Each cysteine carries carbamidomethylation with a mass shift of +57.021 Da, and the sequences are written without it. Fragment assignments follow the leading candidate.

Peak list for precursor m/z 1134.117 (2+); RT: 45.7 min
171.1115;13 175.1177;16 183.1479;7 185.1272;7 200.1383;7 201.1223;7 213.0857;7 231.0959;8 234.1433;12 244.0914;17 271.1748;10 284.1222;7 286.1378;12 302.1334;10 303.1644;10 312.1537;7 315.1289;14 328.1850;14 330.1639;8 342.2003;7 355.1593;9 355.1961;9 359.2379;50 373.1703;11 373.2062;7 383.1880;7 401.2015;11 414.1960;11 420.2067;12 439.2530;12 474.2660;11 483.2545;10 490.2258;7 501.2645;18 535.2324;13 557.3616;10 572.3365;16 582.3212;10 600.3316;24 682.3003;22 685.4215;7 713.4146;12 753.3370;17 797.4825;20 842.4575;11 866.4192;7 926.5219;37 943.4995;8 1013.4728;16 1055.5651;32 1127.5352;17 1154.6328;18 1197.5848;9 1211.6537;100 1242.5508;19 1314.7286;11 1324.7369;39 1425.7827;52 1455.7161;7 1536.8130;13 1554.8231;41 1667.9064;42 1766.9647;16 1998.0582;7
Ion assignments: none
ID: unidentified

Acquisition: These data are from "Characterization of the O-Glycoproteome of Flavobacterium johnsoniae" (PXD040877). The sample derives from Flavobacterium johnsoniae UW101. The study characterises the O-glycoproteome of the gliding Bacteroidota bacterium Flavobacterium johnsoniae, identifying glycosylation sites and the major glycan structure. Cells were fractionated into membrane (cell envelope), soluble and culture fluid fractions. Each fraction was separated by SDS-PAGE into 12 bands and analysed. Sample conditions: strain: UW101; material: soluble fraction; extract: SDS-PAGE gel bands, trypsin digest. Proteolysis was carried out with trypsin. Instrument: Orbitrap Fusion Lumos.